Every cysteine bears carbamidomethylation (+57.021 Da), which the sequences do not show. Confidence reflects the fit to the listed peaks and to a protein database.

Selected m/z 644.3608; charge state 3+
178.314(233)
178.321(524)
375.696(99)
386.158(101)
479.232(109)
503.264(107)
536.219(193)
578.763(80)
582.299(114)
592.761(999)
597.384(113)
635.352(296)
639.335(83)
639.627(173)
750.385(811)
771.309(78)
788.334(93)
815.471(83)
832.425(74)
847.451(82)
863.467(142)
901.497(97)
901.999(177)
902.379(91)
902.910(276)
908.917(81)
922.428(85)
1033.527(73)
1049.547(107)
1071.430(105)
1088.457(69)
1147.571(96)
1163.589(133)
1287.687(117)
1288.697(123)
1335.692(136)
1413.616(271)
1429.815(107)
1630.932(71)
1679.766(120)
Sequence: MPGLSTVEGVLAYAGKPIK, 90%
PTMs: none | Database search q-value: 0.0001 | Neutral mass: 1930.061 Da
Annotated peaks:
597.384,z6
1429.815,z14
815.471,z16^2+
503.264,c5
832.425,c8
1335.692,c13
901.497,c18^2+
1630.932,z16+H
901.999,c18^2+ iso1
Probable second peptide in the scan: THDMNTANWIPDLFMK/3 at m/z 645.30, with y6 750.385, b7 771.309, y7 863.467, y8 1049.547, b9 1071.430, y9 1163.589

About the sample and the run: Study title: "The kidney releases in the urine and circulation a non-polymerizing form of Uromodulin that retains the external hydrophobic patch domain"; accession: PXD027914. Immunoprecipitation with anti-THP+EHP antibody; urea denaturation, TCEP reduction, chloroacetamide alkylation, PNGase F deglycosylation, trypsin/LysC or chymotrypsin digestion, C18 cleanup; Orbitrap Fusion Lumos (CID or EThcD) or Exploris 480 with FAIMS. The sample: organism: Homo sapiens; method: Orbitrap Fusion Lumos, trypsin digest, EThcD. The proteins had been digested by trypsin. The method of fragmentation was EThcD.